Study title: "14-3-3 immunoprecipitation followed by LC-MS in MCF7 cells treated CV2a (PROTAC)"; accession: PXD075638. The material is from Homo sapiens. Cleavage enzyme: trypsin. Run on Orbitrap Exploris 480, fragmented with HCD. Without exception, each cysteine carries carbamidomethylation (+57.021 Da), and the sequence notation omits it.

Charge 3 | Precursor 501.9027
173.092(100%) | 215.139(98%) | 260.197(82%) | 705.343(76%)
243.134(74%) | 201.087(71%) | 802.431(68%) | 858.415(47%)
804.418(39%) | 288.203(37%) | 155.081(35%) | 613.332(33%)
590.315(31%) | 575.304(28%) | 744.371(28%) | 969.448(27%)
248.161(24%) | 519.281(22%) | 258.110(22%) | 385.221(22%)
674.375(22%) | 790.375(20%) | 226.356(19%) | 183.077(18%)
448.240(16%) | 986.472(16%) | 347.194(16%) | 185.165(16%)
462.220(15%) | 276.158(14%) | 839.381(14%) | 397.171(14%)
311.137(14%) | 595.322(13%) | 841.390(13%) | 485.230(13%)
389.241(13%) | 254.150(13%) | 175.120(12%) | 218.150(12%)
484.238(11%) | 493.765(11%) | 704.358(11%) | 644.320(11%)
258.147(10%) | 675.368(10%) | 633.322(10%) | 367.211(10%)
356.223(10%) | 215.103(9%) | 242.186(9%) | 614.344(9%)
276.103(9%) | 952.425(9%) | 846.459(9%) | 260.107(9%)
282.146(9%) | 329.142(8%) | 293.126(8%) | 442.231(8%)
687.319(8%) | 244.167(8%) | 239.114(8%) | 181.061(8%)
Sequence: LESGMQNMS(+27.99)IHTK
Reliability: 0.90
Other contenders: -
Mods: formylation on S9
Molecular formula: C61H102N18O22S2
Calculated monoisotopic mass: 1502.6857 Da
Precursor neutral mass: 1502.686 Da
Explained peaks:
| m/z | ion |
|---|---|
| 215.139 | a2 |
| 243.134 | b2 |
| 858.415 | y7 |
| 613.332 | y5 |
| 744.371 | y6 |
| 969.448 | y8-17 |
| 248.161 | y2 |
| 385.221 | y3 |
| 986.472 | y8 |
| 595.322 | y5-18 |
| 841.390 | y7-17 |
| 485.230 | y8-17(2+) |
| 367.211 | y3-18 |
| 276.103 | internal SGM |